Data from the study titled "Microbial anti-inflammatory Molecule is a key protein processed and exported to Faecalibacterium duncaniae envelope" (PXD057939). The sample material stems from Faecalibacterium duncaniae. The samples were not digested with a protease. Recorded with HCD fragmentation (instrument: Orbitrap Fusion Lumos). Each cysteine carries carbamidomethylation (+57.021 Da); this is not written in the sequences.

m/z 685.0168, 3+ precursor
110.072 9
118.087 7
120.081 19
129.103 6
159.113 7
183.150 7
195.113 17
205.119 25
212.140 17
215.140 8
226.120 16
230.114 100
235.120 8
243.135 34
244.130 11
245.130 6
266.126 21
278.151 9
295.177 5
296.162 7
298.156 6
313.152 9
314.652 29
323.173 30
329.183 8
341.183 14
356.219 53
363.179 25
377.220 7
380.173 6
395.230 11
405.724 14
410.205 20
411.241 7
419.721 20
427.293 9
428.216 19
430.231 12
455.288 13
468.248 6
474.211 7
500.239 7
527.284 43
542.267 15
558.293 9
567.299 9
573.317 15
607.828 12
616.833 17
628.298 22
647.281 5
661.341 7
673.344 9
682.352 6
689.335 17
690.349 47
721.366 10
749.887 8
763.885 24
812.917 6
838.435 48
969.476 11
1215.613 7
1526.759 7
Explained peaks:
| m/z | ion |
|---|---|
| 118.087 | y1 +V |
| 205.119 | y2 +S |
| 430.231 | y4 +PQ |
| 527.284 | y5 +P |
| 1215.613 | y11 |
| 266.126 | b2 +HQ |
| 363.179 | b3 +P |
| 500.239 | b4 +H |
| 628.298 | b5 +Q |
| 314.652 | b5^2 |
| 838.435 | b7 +PL |
| 419.721 | b7^2 |
| 468.248 | b8^2 +P |
| 567.299 | b10^2 +PT |
| 616.833 | b11^2 +V |
| 690.349 | b12^2 +M[+15.9949] |
| 1526.759 | b13 +F |
| 763.885 | b13^2 |
| 558.293 | b10-18^2 |
| 607.828 | b11-18^2 |
| 195.113 | int(PP) |
| 226.120 | int(QP) |
| 235.120 | int(PH) |
| 245.130 | int(FP) |
| 278.151 | int(PPT-18) |
| 296.162 | int(PPT) |
| 313.152 | int(PQS) |
| 323.173 | int(PPQ) |
| 395.230 | int(PPTV) |
| 410.205 | int(PPQS) |
| 542.267 | int(PPTVM[+15.9949]) |
| 573.317 | int(PHQPL) |
| 689.335 | int(PPTVM[+15.9949]F) |
| 110.072 | imm. H |
| 120.081 | imm. F |
Top hit: HQPHQPLPPTVM[+15.9949]FPPQSV, confident
Modified residues: oxidation on M12 | Chemical formula: C94H141N25O25S | Intensity explained: 59% | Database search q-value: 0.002 | From protein: Beta-casein (CSN2, P02666) | Residues: 160-177 | Protein's organism: Bos taurus | Residues whose order the peaks leave open: H1-Q2, P6-L7, P9-T10, P15-Q16